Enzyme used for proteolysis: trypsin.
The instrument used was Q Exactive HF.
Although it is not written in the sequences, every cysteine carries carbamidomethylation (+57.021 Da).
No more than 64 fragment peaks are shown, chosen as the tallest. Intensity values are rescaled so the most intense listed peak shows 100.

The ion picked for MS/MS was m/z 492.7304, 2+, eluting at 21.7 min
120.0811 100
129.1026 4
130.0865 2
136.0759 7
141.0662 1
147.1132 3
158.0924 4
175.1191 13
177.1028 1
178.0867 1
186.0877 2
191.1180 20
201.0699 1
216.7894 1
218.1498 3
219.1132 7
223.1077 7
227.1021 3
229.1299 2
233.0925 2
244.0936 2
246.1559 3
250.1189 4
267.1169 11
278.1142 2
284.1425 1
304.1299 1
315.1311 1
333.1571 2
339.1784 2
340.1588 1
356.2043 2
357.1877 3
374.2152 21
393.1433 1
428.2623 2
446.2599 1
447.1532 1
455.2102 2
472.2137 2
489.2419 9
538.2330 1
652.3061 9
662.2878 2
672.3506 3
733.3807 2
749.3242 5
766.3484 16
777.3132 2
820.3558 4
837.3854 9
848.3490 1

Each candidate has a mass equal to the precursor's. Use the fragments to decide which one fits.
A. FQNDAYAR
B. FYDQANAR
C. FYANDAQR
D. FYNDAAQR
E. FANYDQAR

Candidate E, FANYDQAR. Ion types: b and y; matched: 3 for A, 3 for B, 4 for C, 3 for D and 9 for E.

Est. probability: 0.99
Identified fragments: 120.0811 F immonium | 374.2152 y3 | 191.1180 a2 | 766.3484 y6 | 175.1191 y1 | 489.2419 y4 | 837.3854 y7 | 652.3061 y5 | 219.1132 b2 | 136.0759 Y immonium | 749.3242 y6-NH3 | 158.0924 y1-NH3 | 820.3558 y7-NH3 | 250.1189 internal NY-CO | 357.1877 y3-NH3 | 246.1559 y2 | 186.0877 internal AN | 278.1142 internal NY | 333.1571 b3 | 229.1299 y2-NH3 | 356.2043 y3-H2O | 244.0936 internal DQ | 472.2137 y4-NH3 | 315.1311 internal DQA | 393.1433 internal NYD